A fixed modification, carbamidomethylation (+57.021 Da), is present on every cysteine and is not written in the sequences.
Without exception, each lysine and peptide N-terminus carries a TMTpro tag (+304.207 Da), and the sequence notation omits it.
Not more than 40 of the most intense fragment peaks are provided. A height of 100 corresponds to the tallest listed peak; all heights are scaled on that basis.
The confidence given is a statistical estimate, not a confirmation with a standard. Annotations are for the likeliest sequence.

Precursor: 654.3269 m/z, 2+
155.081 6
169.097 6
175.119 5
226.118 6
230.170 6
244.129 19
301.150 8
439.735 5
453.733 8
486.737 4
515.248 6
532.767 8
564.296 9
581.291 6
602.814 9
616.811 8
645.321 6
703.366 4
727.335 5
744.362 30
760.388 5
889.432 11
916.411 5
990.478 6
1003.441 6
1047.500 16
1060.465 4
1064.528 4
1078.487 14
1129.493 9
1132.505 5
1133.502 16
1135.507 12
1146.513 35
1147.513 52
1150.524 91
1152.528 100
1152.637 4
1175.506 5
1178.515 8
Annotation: y3 244.129; y4 301.150; y8 744.362; y10 916.411; b3 564.296; b6^2 453.733; b8 1064.528; b8^2 532.767; b9^2 581.291; b10^2 616.811; y3-H2O 226.118; y8-NH3 727.335; b4-NH3 703.366; b5-NH3 760.388; b6-NH3 889.432; b7-NH3 990.478; b8-NH3 1047.500; parent-H2O^2 645.321
Plausible peptides:
  SGDRGETGPAG (firm)
Molecular formula: C46[13C]7H87N15[15N]2O21 | Theoretical neutral mass: 1306.6438 Da | Intensity explained: 28% | Backbone bonds with an ion: 7 of 10 | Source protein: Collagen alpha-1(I) chain (COL1A1, P02452) | Location: 1063-1073 | Specificity: one end was not made by the enzyme

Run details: Species sampled: Homo sapiens. The protease here was trypsin. The fragmentation method was HCD, and the measurements were made on Orbitrap Exploris 480.